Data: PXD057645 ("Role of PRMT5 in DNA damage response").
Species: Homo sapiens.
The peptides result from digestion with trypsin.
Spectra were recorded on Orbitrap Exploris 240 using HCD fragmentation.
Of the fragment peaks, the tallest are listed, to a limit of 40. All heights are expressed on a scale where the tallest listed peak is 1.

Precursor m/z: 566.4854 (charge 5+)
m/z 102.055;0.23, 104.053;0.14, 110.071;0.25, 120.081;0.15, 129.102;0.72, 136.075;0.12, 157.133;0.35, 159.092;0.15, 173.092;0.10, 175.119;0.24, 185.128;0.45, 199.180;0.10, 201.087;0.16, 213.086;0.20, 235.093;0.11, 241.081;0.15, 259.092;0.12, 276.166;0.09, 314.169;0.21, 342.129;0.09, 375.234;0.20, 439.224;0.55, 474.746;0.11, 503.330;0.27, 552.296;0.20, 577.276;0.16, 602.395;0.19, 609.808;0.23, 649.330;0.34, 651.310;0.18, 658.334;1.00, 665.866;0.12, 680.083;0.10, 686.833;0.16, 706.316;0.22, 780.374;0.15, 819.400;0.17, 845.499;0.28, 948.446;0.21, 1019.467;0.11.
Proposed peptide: IAEEEAKAKEEEGVPDEEGWVKVTR (99%)
Bond coverage: 12 of 24 | Precursor neutral mass: 2827.391 Da | Residues the ladder does not order: I1-A2, E4-E10, E11-V14, G19-W20
Peak annotations:
102.055: immonium E
157.133: a2
159.092: immonium W
173.092: internal AE-CO
175.119: y1
185.128: b2
201.087: internal AE
213.086: internal PD
241.081: internal EE-H2O
259.092: internal EE
276.166: y2
314.169: b3
342.129: internal PDE
375.234: y3
439.224: y11+++
503.330: y4
552.296: y9++
577.276: y15+++
602.395: y5
609.808: y10++
649.330: y11-H2O++
658.334: y11++
845.499: y7